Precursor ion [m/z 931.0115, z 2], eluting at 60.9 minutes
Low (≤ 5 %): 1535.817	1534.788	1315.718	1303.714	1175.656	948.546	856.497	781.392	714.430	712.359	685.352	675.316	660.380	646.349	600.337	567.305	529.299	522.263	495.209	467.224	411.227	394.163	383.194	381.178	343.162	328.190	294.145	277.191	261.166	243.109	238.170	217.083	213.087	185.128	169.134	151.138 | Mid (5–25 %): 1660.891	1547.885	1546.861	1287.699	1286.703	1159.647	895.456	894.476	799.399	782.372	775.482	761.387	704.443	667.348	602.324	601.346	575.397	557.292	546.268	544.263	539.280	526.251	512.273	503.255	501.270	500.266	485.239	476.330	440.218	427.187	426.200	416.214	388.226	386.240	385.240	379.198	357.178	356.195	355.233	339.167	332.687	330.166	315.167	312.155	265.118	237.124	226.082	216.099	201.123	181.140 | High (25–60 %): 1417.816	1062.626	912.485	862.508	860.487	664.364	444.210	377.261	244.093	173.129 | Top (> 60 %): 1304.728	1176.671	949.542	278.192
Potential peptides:
1. TVNELQNLSSAEVVVPR[Label:13C(6)] (prob. 99%)
Mods: a heavy SILAC label on R17 | Formula: C73[13C]6H135N23O28 | Explained intensity: 72% | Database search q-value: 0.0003 | Neutral mass: 1860.008 Da | Order taken from the database: T1-V2
Fragment matches: 173.129 a2; 181.140 y1; 201.123 b2; 216.099 internal NE-CO; 226.082 internal NE-H2O; 243.109 internal QN; 244.093 internal NE; 261.166 y2-NH3; 278.192 y2; 315.167 b3; 328.190 internal EVV; 339.167 internal NEL-H2O; 343.162 internal VNE; 356.195 internal LQN; 357.178 internal NEL; 377.261 y3; 416.214 a4; 426.200 b4-H2O; 427.187 b4-NH3; 444.210 b4; 476.330 y4; 485.239 internal NELQ; 529.299 a5; 539.280 b5-H2O; 557.292 b5; 575.397 y5; 667.348 b6-H2O; 685.352 b6; 704.443 y6; 775.482 y7; 781.392 b7-H2O; 782.372 b7-NH3; 799.399 b7; 862.508 y8; 894.476 b8-H2O; 895.456 b8-NH3; 912.485 b8; 949.542 y9; 1062.626 y10; 1159.647 y11-NH3; 1176.671 y11; 1287.699 y12-NH3; 1304.728 y12; 1417.816 y13; 1546.861 y14; 1660.891 y15

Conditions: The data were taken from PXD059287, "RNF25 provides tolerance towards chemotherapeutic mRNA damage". Sample origin: Homo sapiens. Experimental condition: strain: HAP1; material: cells; dose: 5 µM; time: 4 hours; extract: diGly (ubiquitin remnant) peptide enrichment. Protein digestion was performed with trypsin. Instrument: Q Exactive Plus (fragmentation by HCD).